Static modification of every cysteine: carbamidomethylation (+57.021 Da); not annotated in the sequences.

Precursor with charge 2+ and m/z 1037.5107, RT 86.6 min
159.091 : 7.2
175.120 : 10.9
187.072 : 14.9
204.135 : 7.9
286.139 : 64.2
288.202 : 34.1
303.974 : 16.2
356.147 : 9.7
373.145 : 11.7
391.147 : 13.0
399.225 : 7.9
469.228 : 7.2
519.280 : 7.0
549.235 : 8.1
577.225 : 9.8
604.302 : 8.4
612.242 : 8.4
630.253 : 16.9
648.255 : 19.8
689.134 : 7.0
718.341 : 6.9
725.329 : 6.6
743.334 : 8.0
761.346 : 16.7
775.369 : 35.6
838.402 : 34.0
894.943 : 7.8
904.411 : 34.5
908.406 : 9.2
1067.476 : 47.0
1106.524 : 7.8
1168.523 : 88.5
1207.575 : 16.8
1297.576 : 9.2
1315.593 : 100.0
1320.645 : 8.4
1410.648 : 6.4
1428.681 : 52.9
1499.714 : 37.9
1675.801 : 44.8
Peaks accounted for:
204.135	y2 +GK
519.280	y5 +ESV
1106.524	y10
1207.575	y11 +T
1320.645	y12 +I
1675.801	y15 +PEE
838.402	y15++
894.943	y16++ +L
187.072	b2 +GE
286.139	b3 +V
399.225	b4 +L
356.147	int. PEE
469.228	int. LPEE
Matches: {"GEVLPEEITEESLEESVGK": 0.90}
Mods: none | Calculated mass: 2073.0001 Da | Mass error: +3.2 ppm | Explained intensity: 27% | Cleavages seen: 8 of 18 | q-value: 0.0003 | Measured neutral mass: 2073.007 Da | Order taken from the database: G1-E2, P5-E7, E10-E14, E15-V17, G18-K19

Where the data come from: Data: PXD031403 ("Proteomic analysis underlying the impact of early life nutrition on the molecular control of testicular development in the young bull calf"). The biological source of the sample is Bos taurus. Conditions of this sample: material: testes parenchyma. Peptides were generated by digestion with trypsin. The measurements used Q Exactive as the mass spectrometer and HCD for fragmentation.